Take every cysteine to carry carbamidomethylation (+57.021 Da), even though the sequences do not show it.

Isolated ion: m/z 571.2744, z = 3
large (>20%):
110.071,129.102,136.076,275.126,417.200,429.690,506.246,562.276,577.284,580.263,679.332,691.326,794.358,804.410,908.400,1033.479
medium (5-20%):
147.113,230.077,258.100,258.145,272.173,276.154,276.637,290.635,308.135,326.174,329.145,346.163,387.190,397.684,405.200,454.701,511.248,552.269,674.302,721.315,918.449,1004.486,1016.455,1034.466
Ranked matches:
1) HHAAYVN[Deamidated]NLNATEEK | 99%
Modified residues: deamidation on N7 | Chemical formula: C73H110N22O26 | Calculated monoisotopic mass: 1710.7962 Da | Cleavages seen: 13 of 14 | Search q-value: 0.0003 | Source protein: Superoxide dismutase [Mn], mitochondrial (Sod2, P09671) | Residues the ladder does not order: none
Labelled peaks:
| m/z | ion |
|---|---|
| 147.113 | y1 |
| 276.154 | y2 |
| 405.200 | y3 |
| 506.246 | y4 |
| 577.284 | y5 |
| 691.326 | y6 |
| 804.410 | y7 |
| 918.449 | y8 |
| 1033.479 | y9 |
| 275.126 | b2 |
| 346.163 | b3 |
| 417.200 | b4 |
| 580.263 | b5 |
| 290.635 | b5++ |
| 679.332 | b6 |
| 794.358 | b7 |
| 397.684 | b7++ |
| 908.400 | b8 |
| 454.701 | b8++ |
| 511.248 | b9++ |
| 129.102 | y1-H2O |
| 258.145 | y2-H2O |
| 387.190 | y3-H2O |
| 674.302 | y6-NH3 |
| 1016.455 | y9-NH3 |
| 552.269 | a5 |
| 230.077 | int. N[Deamidated]N |
| 329.145 | int. VN[Deamidated]N |
| 110.071 | imm. H |
| 136.076 | imm. Y |

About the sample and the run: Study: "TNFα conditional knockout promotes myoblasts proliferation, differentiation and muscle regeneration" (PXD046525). The material is from Mus musculus. Sample details: material: primary myoblasts; genotype: floxed control (Tnf flox); time: 2 days differentiation; extract: cytoplasmic protein fraction. Cleavage enzyme: trypsin. Spectra were recorded on Orbitrap Exploris 480 using HCD fragmentation.